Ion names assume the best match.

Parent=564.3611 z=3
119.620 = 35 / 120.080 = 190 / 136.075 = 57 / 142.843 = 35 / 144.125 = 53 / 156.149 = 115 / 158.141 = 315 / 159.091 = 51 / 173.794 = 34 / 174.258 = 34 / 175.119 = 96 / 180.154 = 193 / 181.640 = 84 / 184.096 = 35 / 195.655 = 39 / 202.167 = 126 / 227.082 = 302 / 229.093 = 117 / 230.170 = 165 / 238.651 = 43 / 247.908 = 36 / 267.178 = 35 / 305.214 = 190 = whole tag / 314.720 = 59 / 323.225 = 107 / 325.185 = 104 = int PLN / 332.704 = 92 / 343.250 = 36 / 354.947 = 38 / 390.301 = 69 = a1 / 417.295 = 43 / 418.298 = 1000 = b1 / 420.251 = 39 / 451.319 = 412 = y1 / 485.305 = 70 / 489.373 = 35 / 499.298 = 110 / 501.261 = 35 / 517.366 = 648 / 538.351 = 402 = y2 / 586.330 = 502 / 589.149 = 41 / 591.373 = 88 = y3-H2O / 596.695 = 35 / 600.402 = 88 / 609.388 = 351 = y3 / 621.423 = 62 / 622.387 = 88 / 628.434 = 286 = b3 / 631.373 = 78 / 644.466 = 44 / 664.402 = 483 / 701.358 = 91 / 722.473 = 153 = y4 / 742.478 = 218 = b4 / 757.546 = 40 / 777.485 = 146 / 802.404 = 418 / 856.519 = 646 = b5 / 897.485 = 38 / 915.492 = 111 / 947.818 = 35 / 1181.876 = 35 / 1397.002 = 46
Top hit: (tmtpro)-LPLNNLLASK(tmtpro)
Confidence in the match: 99%
Alternative assignments: nothing close
Calculated mass: 1690.0638 Da
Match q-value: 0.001
Order taken from the database: P2-L3

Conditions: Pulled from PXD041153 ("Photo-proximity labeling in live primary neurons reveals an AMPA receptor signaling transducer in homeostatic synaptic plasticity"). The origin of the sample is Rattus norvegicus. Sample details: material: primary neurons. Protein cleavage by trypsin. Instrument | Orbitrap Exploris 480. Fragment m/z values are singly charged equivalents where a charge could be assigned, and as recorded otherwise.